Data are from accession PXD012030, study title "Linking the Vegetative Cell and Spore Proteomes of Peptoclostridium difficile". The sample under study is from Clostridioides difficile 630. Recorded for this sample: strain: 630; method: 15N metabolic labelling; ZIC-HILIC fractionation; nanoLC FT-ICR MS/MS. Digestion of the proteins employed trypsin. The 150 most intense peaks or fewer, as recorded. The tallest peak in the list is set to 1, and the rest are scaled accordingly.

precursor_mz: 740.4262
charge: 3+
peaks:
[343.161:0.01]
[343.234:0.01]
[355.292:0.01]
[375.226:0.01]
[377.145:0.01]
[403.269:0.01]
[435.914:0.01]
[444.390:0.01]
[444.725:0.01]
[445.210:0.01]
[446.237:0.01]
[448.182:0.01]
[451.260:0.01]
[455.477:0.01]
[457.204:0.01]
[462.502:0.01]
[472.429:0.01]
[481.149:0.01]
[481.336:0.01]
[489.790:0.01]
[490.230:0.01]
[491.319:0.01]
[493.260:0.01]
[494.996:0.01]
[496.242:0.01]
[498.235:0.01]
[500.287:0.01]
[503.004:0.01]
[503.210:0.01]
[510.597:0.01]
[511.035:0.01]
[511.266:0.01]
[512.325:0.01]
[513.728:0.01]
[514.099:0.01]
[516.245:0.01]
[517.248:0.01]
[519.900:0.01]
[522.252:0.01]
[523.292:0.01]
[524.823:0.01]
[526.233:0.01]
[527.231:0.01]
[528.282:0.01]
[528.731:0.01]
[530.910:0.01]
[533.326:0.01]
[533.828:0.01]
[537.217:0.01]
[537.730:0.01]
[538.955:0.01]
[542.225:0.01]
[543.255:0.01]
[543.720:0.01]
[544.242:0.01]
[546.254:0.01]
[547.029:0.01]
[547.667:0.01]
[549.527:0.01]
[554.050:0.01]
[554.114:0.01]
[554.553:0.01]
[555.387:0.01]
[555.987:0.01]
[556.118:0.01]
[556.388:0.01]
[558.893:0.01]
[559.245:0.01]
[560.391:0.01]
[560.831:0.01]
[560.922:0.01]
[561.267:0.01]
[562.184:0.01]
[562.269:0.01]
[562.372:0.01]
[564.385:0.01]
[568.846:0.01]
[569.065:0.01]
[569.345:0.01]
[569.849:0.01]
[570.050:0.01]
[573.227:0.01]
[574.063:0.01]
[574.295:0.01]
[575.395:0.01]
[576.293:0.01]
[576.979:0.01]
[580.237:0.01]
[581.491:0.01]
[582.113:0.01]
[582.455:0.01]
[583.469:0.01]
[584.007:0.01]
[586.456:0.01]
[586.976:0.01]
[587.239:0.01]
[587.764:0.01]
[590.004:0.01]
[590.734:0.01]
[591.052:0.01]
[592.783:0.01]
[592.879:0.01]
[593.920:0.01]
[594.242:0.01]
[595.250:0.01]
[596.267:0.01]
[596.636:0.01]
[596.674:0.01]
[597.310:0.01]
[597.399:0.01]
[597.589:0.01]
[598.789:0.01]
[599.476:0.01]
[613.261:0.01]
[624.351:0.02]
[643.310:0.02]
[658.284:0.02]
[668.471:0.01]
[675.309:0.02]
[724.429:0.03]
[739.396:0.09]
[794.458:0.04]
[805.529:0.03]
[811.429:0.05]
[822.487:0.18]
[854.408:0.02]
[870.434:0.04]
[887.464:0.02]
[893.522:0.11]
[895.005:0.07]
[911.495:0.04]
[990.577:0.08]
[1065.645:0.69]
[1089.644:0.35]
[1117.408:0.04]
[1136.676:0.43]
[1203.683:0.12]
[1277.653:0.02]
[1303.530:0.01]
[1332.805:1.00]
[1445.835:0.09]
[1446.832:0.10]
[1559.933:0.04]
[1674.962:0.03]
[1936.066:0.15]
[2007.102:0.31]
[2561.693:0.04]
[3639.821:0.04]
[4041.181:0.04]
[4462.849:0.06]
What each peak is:
m/z 343.234: y3
m/z 555.387: y5
m/z 668.471: y6
m/z 805.529: y7
m/z 403.269: y7²⁺
m/z 1065.645: y9
m/z 533.326: y9²⁺
m/z 1136.676: y10
m/z 568.846: y10²⁺
m/z 1332.805: y12
m/z 1559.933: y14
m/z 1674.962: y15
m/z 895.005: y16²⁺
m/z 1936.066: y17
m/z 2007.102: y18
m/z 887.464: b8
m/z 528.282: b5-NH3
m/z 643.310: b6-NH3
m/z 870.434: b8-NH3
m/z 343.161: internal NDL
m/z 377.145: internal FND
m/z 446.237: internal LAFN
m/z 448.182: internal AFND
m/z 457.204: internal NDLN
m/z 490.230: internal FNDL
m/z 511.266: internal PYHI
m/z 624.351: internal PYHIL
m/z 533.828: y9²⁺ M+1
m/z 556.388: y5 M+1
m/z 569.345: y10²⁺ M+1
m/z 569.849: y10²⁺ M+2
Leading candidate: VLAFNDLNPVAPYHILVVPK, 99%
Mods: none | Chemical formula: C107H167N25O26 | Monoisotopic mass: 2218.2514 Da | Precursor error: +2.4 ppm | Intensity explained: 62% | Bond coverage: 12 of 19 | Protein match: Histidine triad (HIT) protein (CD630_24470, Q182D4) | Position in protein: 24-43 | Protein's organism: Clostridioides difficile | Stretches of unproven order: V1-L2, L7-N8, P9-V10, P12-Y13, L16-V17, V18-K20